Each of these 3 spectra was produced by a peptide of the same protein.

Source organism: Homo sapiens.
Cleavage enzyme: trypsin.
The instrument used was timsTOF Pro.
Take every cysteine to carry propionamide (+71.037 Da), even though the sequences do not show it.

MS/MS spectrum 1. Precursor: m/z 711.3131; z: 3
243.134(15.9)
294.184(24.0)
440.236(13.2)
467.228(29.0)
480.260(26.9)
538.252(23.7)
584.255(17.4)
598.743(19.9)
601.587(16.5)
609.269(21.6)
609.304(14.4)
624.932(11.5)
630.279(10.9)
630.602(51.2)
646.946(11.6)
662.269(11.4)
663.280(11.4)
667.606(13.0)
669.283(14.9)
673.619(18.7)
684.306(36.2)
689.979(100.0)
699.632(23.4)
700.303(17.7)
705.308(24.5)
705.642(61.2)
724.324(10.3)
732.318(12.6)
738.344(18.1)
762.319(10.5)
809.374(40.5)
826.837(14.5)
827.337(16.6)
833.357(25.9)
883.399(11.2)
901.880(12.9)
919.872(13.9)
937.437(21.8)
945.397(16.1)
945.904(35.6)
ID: LESHSDQNM(ox)HQAEEWFK
Assignment confidence: almost certain
Ion assignments: b2 243.134, y2 294.184, b4 467.228, y3 480.260, y14^3+ 601.587, y4 609.304, y15^3+ 630.602, b11^2+ 662.269, b6 669.283, y16^3+ 673.619, prec-CH4SO^3+ 689.979, prec-H2O^3+ 705.308, prec-NH3^3+ 705.642, y11^2+ 732.318, y5 738.344, b13^2+ 762.319, y6 809.374, b14^2+ 826.837, b14^2+ isotope 827.337, y13^2+ 833.357, y14^2+ 901.880, b15^2+ 919.872, y7 937.437, y15^2+ 945.397, y15^2+ isotope 945.904

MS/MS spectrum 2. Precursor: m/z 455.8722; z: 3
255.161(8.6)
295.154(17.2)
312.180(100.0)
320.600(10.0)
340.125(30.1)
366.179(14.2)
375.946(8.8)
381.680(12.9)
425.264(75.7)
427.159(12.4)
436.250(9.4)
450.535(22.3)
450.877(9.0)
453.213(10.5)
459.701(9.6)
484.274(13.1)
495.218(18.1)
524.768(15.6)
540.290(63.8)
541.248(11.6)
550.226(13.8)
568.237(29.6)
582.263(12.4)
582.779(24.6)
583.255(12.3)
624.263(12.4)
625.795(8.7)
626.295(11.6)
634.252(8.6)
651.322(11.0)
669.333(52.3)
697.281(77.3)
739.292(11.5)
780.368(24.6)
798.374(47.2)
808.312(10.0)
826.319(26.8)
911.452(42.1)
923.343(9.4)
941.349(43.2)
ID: DSDHLEEDIHR
Assignment confidence: almost certain
Ion assignments: y2-NH3 295.154, y2 312.180, int(SDH) 340.125, int(DHL) 366.179, y3 425.264, int(SDHL) 453.213, int(DHLE) 495.218, y8^2+ 524.768, y4 540.290, b5-H2O 550.226, b5 568.237, y10^2+ 625.795, y10^2+ isotope 626.295, y5-H2O 651.322, y5 669.333, b6 697.281, y6-H2O 780.368, y6 798.374, b7-H2O 808.312, b7 826.319, y7 911.452, b8-H2O 923.343, b8 941.349

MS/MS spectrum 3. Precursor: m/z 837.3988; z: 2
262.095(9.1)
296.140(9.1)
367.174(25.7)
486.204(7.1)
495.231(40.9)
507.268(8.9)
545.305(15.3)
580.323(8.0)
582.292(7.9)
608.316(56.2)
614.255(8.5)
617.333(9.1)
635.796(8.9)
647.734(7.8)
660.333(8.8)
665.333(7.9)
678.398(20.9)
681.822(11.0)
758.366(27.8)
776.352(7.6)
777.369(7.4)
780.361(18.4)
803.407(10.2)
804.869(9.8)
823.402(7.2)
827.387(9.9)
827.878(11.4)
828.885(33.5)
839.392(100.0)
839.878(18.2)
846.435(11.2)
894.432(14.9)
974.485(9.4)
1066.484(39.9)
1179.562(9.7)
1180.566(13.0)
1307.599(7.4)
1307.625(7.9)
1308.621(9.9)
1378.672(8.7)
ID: ASHAQLGDAYDQEIR
Assignment confidence: almost certain
Ion assignments: b3 296.140, b4 367.174, b5 495.231, y4 545.305, a6 580.323, b6 608.316, y5 660.333, b7 665.333, y13^2+ 758.366, b8 780.361, y6 823.402, prec-NH3^2+ 828.885, y7 894.432, y9 1066.484, y10 1179.562, y10 isotope 1180.566, y11 1307.625, y11 isotope 1308.621, y12 1378.672

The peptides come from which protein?
Neurofilament medium polypeptide (NEFM, P07197).

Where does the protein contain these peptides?
ASHAQLGDAYDQEIR (141-155), DSDHLEEDIHR (174-184), LESHSDQNMHQAEEWFK (277-293).

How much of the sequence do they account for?
They cover 43 of 916 residues (5%).